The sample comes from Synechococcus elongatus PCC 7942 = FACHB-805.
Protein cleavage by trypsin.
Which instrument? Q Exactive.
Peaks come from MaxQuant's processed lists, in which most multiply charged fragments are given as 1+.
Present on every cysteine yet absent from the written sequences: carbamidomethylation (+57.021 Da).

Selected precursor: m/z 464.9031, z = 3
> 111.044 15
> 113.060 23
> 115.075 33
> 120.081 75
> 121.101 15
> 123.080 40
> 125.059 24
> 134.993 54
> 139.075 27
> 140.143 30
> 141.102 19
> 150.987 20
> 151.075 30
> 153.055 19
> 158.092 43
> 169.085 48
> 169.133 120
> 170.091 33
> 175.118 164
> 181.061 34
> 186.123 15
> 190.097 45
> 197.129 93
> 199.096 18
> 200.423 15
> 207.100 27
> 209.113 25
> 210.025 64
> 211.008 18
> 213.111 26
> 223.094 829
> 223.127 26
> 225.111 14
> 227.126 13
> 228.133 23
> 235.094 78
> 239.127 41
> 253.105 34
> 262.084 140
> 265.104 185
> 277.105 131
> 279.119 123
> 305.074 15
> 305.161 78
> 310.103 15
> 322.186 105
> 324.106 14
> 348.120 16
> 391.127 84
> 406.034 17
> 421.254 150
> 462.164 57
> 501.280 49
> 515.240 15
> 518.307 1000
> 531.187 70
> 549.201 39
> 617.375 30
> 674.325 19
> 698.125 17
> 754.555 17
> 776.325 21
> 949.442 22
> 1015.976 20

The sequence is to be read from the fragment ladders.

In neutral form, the 3+ precursor at m/z 464.9031 has a mass of 1391.687 Da.

Start at 19.018 (water plus a proton) and follow the y series from the C-terminus:
y1 175.118: +156.100 = R
y2 322.186: +147.068 = F
y3 421.254: +99.068 = V
y4 518.307: +97.053 = P
y5 617.375: +99.068 = V
Gap from the last y ion to MH+: 775.32 = residues not identified by this step

b ladder (N-terminus first), start = proton (1.007):
b2 262.084: +261.077 = a gap (could be C(+57.02) + T, or M(+15.99) + N, in either order)
b3 391.127: +129.043 = E
b4 462.164: +71.037 = A
b5 549.201: +87.037 = S
b7 776.325: +227.124 = a gap (could be A + R, or L/I + N, or Q + V, in either order)

Partial sequence: <261.077>EAS<227.124>VPVFR.

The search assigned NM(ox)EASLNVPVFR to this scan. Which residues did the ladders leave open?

261.077 Da is NM(ox), whose residues add up to 261.078.
227.124 Da is LN, whose residues add up to 227.127.
Whole peptide: calculated 1391.687 Da, measured 1391.687.

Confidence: 0.99
Ions assigned: 120.081 immonium F, 158.092 y1-NH3, 169.133 VP-CO internal, 175.118 y1, 197.129 VP internal, 228.133 LN internal, 262.084 b2, 305.161 y2-NH3, 322.186 y2, 348.120 M(ox)EA internal, 391.127 b3, 421.254 y3, 462.164 b4, 501.280 y4-NH3, 518.307 y4, 531.187 b5-H2O, 549.201 b5, 617.375 y5, 776.325 b7